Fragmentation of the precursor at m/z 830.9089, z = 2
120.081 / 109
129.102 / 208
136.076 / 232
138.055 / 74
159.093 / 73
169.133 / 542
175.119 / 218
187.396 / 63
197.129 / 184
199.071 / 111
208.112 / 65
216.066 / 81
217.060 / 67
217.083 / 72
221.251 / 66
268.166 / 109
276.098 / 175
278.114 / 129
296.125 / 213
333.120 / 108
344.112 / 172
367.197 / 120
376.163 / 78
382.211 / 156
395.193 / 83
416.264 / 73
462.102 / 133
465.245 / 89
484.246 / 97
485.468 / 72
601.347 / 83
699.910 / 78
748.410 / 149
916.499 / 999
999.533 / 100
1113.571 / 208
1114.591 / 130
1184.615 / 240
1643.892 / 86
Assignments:
ion	m/z
y1 +R	175.12
y3 +QL	416.26
y5 +AN	601.35
y6 +F	748.41
y8 +PA	916.50
b2 +ES	217.08
b5 +PVA	484.25
y11-CH4SO	1184.62
b2-H2O	199.07
b3-H2O	296.13
b4-H2O	395.19
internal PVA	268.17
internal PVAN	382.21
imm. F	120.08
First choice: ESPVANM[Oxidation]PAFANQLR (confidence 0.99)
Elemental formula: C71H113N21O23S
Calculated mass: 1659.8039 Da
Mass error: -0.4 ppm
Matched intensity: 45%
Bond coverage: 7 of 14
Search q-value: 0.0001
Protein: chitinase (AFUA_7G05140, Q4WGI4)
Measured neutral mass: 1659.803 Da
Termini: one end was not made by the enzyme
Residues whose order the peaks leave open: E1-S2, P3-A5, N6-M7, P8-A9, A11-N12, Q13-L14

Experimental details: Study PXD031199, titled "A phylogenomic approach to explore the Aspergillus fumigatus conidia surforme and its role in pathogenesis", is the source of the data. Conditions of this sample: material: conidial surface peptides (trypsin shaving); medium: potato dextrose agar. Digestion of the proteins employed trypsin. Tandem mass spectra were obtained on Q Exactive HF.